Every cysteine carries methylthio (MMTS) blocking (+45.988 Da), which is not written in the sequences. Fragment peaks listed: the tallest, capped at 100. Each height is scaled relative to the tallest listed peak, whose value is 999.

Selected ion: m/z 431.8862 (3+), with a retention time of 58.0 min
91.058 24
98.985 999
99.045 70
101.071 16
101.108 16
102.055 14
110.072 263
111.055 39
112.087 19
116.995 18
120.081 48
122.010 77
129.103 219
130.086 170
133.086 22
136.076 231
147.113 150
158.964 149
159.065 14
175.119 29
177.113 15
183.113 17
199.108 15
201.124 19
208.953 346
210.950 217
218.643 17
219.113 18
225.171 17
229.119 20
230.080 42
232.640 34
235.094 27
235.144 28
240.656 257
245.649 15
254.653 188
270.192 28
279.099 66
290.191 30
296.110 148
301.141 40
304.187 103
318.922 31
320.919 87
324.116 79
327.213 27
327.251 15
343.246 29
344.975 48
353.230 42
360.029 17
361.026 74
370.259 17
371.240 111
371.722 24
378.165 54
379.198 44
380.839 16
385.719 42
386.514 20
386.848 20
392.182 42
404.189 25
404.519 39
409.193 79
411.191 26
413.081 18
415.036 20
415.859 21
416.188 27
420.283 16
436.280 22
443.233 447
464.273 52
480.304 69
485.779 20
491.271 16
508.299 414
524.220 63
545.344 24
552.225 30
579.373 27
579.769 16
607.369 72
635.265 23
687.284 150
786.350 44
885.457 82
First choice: RLTHVYDLCK
ID confidence: near certain
Monoisotopic mass: 1292.6369 Da
Mass error: -0.1 ppm
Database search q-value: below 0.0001
Source protein: DNA-directed RNA polymerase II subunit RPB1 (POLR2A, P24928)
Protein positions: 140-149
Protein's organism: Homo sapiens
Observed mass: 1292.637 Da
Order not shown by the fragments: R1-L2
Fragment matches: 101.11 = imm(K), 110.07 = imm(H), 112.09 = imm(R-NH3), 129.10 = y1-H2O+, 130.09 = y1-NH3+, 136.08 = imm(Y), 147.11 = y1+, 201.12 = int. DL-CO, 229.12 = int. DL, 245.65 = b4-H2O++, 254.65 = b4++, 270.19 = b2+, 279.10 = int. YD, 296.11 = y2+, 304.19 = b5++, 343.25 = a3+, 353.23 = b3-H2O+, 371.24 = b3+, 378.17 = int. VYD, 385.72 = b6++, 392.18 = int. YDL, 409.19 = y3+, 443.23 = b7++, 480.30 = a4+, 491.27 = b4-NH3+, 508.30 = b4+, 524.22 = y4+, 579.37 = a5+, 607.37 = b5+, 687.28 = y5+, 786.35 = y6+, 885.46 = b7+

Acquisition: Derived from Homo sapiens. Conditions of this sample: strain: HEK293T; material: cells (anti-FLAG immunoprecipitate); time: 48 h after transfection; extract: glycine eluate, trypsin digest. Cleaved with trypsin. Recorded with HCD fragmentation (instrument: Q Exactive).